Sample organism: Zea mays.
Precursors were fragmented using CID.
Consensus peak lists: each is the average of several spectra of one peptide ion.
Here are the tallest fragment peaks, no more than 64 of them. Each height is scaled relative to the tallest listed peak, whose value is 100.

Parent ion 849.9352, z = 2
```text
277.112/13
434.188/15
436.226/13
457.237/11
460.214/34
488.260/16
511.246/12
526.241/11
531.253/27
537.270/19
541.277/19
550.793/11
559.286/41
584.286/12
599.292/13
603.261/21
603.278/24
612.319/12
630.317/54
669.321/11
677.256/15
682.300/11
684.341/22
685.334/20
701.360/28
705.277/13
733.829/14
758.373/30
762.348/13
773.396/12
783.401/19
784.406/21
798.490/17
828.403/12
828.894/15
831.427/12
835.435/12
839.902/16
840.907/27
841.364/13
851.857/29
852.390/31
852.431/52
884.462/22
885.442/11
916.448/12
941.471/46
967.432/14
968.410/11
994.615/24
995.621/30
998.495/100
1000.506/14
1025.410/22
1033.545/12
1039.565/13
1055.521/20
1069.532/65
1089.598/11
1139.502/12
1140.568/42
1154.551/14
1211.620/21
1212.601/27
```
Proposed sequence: VGVTMAAAGGTVFTFGGR
Estimated probability: 0.99
Mods: none | Elemental formula: C75H119N21O22S | Calculated monoisotopic mass: 1697.8559 Da | Matched intensity: 44% | Bond coverage: 10 of 17
Assignments:
```text
277.112/13 none
434.188/15 none
436.226/13 y4
457.237/11 none
460.214/34 none
488.260/16 none
511.246/12 none
526.241/11 none
531.253/27 none
537.270/19 y5
541.277/19 b6-H2O
550.793/11 none
559.286/41 b6
584.286/12 none
599.292/13 none
603.261/21 none
603.278/24 none
612.319/12 b7-H2O
630.317/54 b7
669.321/11 none
677.256/15 none
682.300/11 none
684.341/22 y6
685.334/20 y6 M+1
701.360/28 b8
705.277/13 none
733.829/14 none
758.373/30 b9
762.348/13 none
773.396/12 none
783.401/19 y7
784.406/21 none
798.490/17 none
828.403/12 none
828.894/15 none
831.427/12 none
835.435/12 none
839.902/16 none
840.907/27 prec-H2O(2+)
841.364/13 none
851.857/29 none
852.390/31 none
852.431/52 none
884.462/22 y8
885.442/11 none
916.448/12 b11
941.471/46 y9
967.432/14 none
968.410/11 none
994.615/24 none
995.621/30 none
998.495/100 y10
1000.506/14 none
1025.410/22 none
1033.545/12 none
1039.565/13 none
1055.521/20 none
1069.532/65 y11
1089.598/11 none
1139.502/12 none
1140.568/42 y12
1154.551/14 none
1211.620/21 y13
1212.601/27 none
```